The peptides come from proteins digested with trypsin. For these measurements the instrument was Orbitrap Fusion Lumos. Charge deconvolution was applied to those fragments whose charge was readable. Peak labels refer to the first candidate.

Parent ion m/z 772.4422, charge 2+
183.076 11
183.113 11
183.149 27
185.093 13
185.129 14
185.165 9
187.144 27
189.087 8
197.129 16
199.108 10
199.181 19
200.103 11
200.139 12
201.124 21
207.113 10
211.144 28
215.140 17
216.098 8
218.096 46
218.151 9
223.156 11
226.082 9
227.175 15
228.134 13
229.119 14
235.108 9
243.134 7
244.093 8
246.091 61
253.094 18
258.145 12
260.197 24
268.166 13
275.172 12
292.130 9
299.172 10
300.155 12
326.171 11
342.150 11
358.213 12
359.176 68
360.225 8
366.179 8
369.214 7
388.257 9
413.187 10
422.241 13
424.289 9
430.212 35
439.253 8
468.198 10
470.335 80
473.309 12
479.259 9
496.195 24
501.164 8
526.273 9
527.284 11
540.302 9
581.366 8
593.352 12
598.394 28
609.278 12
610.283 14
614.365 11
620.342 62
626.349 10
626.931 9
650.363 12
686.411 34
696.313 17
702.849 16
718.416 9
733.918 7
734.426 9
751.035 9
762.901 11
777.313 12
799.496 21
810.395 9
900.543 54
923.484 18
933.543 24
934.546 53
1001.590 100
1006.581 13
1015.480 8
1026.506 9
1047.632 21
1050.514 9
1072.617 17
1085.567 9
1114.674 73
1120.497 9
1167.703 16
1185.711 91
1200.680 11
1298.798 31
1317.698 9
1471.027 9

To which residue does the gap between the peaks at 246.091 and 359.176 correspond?
Spacing 113.085 -> leucine or isoleucine (L/I), residue mass 113.084.

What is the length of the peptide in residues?
The peptide has 14 residues.

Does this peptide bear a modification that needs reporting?
No, none.

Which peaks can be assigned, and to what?
mz,ion
260.197,y2 +IK
470.335,y4 +PL
686.411,y6 +SE
799.496,y7 +L
900.543,y8 +T
1001.590,y9 +T
1114.674,y10 +L
1185.711,y11 +A
1298.798,y12 +L
246.091,b2 +NM
359.176,b3 +L
430.212,b4 +A
581.366,y5-H2O
1167.703,y11-H2O
342.150,b3-NH3
413.187,b4-NH3
526.273,b5-NH3
218.096,a2
183.113,internal-LS-H2O
183.149,internal-PL-CO
185.129,internal-LA
187.144,internal-LT-CO
197.129,internal-LT-H2O
199.181,internal-LI-CO
201.124,internal-LS
211.144,internal-PL
215.140,internal-LT
227.175,internal-LI

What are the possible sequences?
* NMLALTTLSEPLIK | 99%

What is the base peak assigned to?
The peak at m/z 1001.590 belongs to y9, i.e. the last 9 residues (TTLSEPLIK), charge 1+.